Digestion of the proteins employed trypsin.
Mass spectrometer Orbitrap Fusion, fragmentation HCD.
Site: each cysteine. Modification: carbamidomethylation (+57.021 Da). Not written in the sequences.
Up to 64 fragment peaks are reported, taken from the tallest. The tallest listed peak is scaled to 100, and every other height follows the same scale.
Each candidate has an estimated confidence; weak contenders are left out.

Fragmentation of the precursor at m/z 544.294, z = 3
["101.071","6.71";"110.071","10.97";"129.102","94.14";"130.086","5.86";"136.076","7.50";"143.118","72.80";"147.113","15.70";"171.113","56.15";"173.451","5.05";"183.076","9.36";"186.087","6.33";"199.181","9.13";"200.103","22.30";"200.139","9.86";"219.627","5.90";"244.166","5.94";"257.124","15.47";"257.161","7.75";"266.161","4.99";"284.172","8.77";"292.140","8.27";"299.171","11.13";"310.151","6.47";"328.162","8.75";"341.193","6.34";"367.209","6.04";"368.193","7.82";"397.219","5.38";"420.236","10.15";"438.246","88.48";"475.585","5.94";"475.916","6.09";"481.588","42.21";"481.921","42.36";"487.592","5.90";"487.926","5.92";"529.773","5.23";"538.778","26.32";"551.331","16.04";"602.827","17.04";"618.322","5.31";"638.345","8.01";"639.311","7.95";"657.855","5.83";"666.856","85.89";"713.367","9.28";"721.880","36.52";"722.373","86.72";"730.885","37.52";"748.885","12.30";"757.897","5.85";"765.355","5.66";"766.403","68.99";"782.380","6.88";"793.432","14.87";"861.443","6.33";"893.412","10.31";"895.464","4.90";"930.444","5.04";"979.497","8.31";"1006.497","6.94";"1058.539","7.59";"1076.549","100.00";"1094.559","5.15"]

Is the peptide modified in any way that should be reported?
Nope.

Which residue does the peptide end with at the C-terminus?
Lysine (K)

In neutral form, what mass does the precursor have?
1629.860 Da, the result of (m/z minus 1.00728) times 3.

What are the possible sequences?
1) VAQGAKPGEGGQLPGHK	almost certain, 99%

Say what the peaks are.
- 101.071: immonium Q
- 110.071: immonium H
- 129.102: y1-H2O
- 130.086: y1-NH3
- 143.118: a2
- 147.113: y1
- 171.113: b2
- 186.087: QG internal
- 200.103: AQ internal
- 200.139: AK internal
- 219.627: y4++
- 257.124: AQG internal
- 257.161: GAK internal
- 266.161: y2-H2O
- 284.172: y2
- 292.140: PGH internal
- 299.171: b3
- 328.162: AQGA internal
- 341.193: y3
- 397.219: y8++
- 420.236: y4-H2O
- 438.246: y4
- 487.592: y15+++
- 487.926: y15+++ isotope
- 529.773: y11-H2O++
- 538.778: y11++
- 551.331: y5
- 602.827: y12++
- 638.345: y13++
- 657.855: y14-H2O++
- 666.856: y14++
- 721.880: y15-H2O++
- 722.373: y15-NH3++
- 730.885: y15++
- 757.897: y16-NH3++
- 766.403: y16++
- 793.432: y8
- 895.464: b10
- 979.497: y10
- 1058.539: y11-H2O
- 1076.549: y11